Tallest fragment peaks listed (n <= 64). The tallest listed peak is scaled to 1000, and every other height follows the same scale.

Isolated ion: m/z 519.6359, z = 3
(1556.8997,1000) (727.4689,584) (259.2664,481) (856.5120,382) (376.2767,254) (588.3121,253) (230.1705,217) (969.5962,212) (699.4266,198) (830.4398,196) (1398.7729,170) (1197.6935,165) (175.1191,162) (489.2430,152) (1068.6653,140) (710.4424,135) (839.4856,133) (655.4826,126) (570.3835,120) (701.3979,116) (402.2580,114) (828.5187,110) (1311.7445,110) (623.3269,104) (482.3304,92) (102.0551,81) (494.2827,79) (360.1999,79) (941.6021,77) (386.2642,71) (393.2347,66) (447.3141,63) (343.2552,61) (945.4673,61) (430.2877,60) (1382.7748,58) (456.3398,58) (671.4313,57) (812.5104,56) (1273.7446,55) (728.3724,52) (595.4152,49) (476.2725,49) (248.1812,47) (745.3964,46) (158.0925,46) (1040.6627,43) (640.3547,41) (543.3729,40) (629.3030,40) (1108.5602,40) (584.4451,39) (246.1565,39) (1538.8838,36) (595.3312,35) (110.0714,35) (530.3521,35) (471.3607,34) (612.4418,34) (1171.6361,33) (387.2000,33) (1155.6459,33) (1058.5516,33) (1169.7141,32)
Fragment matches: y1 +R (175.1191) | y2 +A (246.1565) | y3 +N (360.1999) | y4 +E (489.2430) | y5 +V (588.3121) | y6 +I (701.3979) | y7 +E (830.4398) | y8 +N[+0.9840] (945.4673) | y9 +L (1058.5516) | y10 +L (1171.6361) | b3 +[+229.1629]-RLL (612.4418) | b4 +N[+0.9840] (727.4689) | b5 +E (856.5120) | b6 +I (969.5962) | b7 +V (1068.6653) | b9 +EN (1311.7445) | y1-NH3 (158.0925) | b2-NH3 (482.3304) | b3-NH3 (595.4152) | b4-NH3 (710.4424) | b5-NH3 (839.4856) | a2 (471.3607) | a3 (584.4451) | a5 (828.5187) | a6 (941.6021) | p (1556.8997) | Imm-E (102.0551) | cleaved tag (230.1705)
Candidates, best first: {"[+229.1629]-RLLN[+0.9840]EIVENAR": "firm"}
Formula: C64[13C]4H118N19[15N]O21
Calculated mass: 1555.8885 Da
Intensity explained: 60%
Bond coverage: 10 of 10

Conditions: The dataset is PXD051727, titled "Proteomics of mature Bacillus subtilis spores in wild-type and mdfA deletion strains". Sample species: Bacillus subtilis PY79. Experimental condition: strain: PY79; material: mature spores; extract: high pH reversed-phase peptide fraction; fraction: 4. Digestion protease: trypsin. Instrument used: Orbitrap Fusion.